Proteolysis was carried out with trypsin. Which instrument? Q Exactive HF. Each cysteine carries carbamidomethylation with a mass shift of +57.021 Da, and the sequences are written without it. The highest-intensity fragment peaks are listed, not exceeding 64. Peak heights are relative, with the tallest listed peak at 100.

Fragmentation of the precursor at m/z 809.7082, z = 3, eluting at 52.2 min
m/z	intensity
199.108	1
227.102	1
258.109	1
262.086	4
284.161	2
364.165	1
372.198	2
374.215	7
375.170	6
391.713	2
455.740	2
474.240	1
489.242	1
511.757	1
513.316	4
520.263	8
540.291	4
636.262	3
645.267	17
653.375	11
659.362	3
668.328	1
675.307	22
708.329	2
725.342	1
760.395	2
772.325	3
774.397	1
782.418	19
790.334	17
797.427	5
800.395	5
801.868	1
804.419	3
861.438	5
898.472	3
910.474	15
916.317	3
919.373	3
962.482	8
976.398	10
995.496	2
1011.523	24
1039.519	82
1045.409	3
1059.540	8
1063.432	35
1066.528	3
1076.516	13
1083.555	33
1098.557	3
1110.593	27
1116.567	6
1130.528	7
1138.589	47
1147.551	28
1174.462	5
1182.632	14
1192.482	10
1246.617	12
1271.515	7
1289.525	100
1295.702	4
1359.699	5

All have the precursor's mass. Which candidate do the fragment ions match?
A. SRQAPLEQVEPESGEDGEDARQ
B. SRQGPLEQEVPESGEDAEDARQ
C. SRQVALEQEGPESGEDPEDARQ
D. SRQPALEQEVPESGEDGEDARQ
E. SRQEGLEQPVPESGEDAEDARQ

The answer is SRQPALEQEVPESGEDGEDARQ, option D. Matches (b and y ions) = 18 for A, 3 for B, 4 for C, 20 for D and 4 for E.

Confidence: 99%
Fragment ions:
| m/z | ion |
|---|---|
| 199.11 | PE-CO internal |
| 227.10 | PE internal |
| 258.11 | EQ internal |
| 372.20 | b3 |
| 374.22 | y3 |
| 391.71 | b7(2+) |
| 455.74 | b8(2+) |
| 489.24 | y4 |
| 520.26 | b9(2+) |
| 540.29 | b5 |
| 636.26 | y12-H2O(2+) |
| 645.27 | y12(2+) |
| 653.38 | b6 |
| 668.33 | PALEQE internal |
| 675.31 | y6 |
| 772.33 | y7-H2O |
| 782.42 | b7 |
| 790.33 | y7 |
| 910.47 | b8 |
| 919.37 | y8 |
| 976.40 | y9 |
| 1011.52 | a9 |
| 1039.52 | b9 |
| 1063.43 | y10 |
| 1110.59 | a10 |
| 1138.59 | b10 |
| 1174.46 | y11-H2O |
| 1192.48 | y11 |
| 1271.52 | y12-H2O |
| 1289.53 | y12 |